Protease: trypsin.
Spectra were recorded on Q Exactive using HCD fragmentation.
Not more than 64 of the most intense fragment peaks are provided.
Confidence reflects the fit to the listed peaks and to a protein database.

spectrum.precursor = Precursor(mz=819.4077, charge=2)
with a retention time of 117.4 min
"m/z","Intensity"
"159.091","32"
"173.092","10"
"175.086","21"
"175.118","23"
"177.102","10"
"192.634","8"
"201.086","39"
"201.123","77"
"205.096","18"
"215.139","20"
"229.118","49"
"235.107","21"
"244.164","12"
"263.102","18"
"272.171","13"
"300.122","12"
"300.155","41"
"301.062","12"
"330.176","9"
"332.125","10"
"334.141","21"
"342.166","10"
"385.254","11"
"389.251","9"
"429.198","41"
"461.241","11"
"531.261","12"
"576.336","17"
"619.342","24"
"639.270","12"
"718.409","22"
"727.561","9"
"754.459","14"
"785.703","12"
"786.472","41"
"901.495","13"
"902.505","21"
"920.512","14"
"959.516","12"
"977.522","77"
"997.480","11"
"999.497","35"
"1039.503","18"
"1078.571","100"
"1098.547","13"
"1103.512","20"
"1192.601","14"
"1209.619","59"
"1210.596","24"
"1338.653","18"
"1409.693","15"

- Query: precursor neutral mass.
  The neutral mass is 1636.801 Da, from (m/z − 1.00728) × 2.

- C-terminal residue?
  Arginine, i.e. R.

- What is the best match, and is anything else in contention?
  DIAEMTGTTVETTIR, secure

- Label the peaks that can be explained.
  175.118 [y1], 389.251 [y3], 619.342 [y5], 718.409 [y6], 920.512 [y8], 977.522 [y9], 1078.571 [y10], 1209.619 [y11], 1338.653 [y12], 1409.693 [y13], 229.118 [b2], 300.155 [b3], 429.198 [b4], 902.505 [y8-H2O], 959.516 [y9-H2O], 1192.601 [y11-NH3], 201.123 [a2], 173.092 [internal-AE-CO], 201.086 [internal-AE], 215.139 [internal-TI], 332.125 [internal-AEM]

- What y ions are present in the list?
  y1, y3, y5, y6, y8, y9, y10, y11, y12 and y13.

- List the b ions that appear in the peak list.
  b2, b3 and b4.